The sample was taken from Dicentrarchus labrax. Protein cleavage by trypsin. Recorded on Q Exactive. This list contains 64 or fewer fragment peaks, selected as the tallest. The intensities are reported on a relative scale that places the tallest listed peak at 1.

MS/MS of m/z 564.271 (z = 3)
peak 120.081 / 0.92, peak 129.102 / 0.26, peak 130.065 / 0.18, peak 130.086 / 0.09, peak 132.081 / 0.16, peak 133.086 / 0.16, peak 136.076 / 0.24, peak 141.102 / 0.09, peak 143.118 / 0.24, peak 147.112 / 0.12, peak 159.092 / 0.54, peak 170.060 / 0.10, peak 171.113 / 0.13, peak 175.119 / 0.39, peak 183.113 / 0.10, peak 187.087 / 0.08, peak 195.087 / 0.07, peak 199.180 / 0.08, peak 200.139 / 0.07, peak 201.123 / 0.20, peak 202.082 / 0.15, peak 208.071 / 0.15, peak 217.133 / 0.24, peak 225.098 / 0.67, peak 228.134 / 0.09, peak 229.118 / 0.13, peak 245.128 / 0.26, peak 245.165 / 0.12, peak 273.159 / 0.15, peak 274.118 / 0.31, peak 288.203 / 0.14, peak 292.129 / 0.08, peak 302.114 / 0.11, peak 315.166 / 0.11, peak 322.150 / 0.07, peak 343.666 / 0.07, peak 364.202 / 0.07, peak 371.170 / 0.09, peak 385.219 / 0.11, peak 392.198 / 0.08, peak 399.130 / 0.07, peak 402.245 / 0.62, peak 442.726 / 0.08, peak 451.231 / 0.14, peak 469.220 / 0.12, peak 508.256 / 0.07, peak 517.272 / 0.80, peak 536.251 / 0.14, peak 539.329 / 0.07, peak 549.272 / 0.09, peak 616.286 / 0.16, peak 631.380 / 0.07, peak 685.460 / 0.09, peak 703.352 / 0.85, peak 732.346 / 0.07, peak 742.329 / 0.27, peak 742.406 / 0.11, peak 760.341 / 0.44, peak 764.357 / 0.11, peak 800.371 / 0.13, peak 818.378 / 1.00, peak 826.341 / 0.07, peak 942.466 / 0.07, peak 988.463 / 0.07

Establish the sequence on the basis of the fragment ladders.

Precursor: m/z 564.271; charge: 3+; neutral mass: 1689.791 Da.

Starting from water plus a proton (19.018), the y series reads from the C-terminus:
y1 175.119: +156.101 = R
y2 288.203: +113.084 = L/I
y3 402.245: +114.042 = N
y4 517.272: +115.027 = D
y5 703.352: +186.080 = W
y6 818.378: +115.026 = D
Final y -> MH+: 872.42 = a stretch that the mass alone does not identify

b series, reading in from the N-terminus, initial value a proton (1.007):
b2 225.098: +224.091 = perhaps H + S (order unknown)
b3 322.150: +97.052 = P
b4 469.220: +147.070 = F
b5 616.286: +147.066 = F
b7 760.341: +144.055 = perhaps G + S (order unknown)

b 760.341 plus y 818.378 differs from the neutral mass plus two protons by 113.09 = L/I

Result: {224.091}PFF{144.055}LDWDNLR, incomplete where a mass is shown. L is written for L/I.

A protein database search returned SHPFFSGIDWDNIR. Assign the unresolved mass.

- SH: calculated 224.091, observed 224.091
- SG: calculated 144.053, observed 144.055
The whole peptide comes to 1689.790 Da, against 1689.791 measured.

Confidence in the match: 99%
Fragment annotation: 175.119 (y1 +R), 288.203 (y2 +I), 402.245 (y3 +N), 517.272 (y4 +D), 703.352 (y5 +W), 818.378 (y6 +D), 225.098 (b2 +SH), 322.150 (b3 +P), 469.220 (b4 +F), 616.286 (b5 +F), 760.341 (b7 +SG), 385.219 (y3-NH3), 343.666 (y5-NH3++), 800.371 (y6-H2O), 742.329 (b7-H2O), 732.346 (a7), 143.118 (int. GI-CO), 171.113 (int. GI), 200.139 (int. NI-CO), 201.123 (int. ID-CO), 217.133 (int. PF-CO), 228.134 (int. NI), 229.118 (int. ID), 245.128 (int. PF), 274.118 (int. DW-CO), 292.129 (int. FSG), 302.114 (int. DW), 392.198 (int. PFF), 536.251 (int. PFFSG), 120.081 (F immonium), 159.092 (W immonium)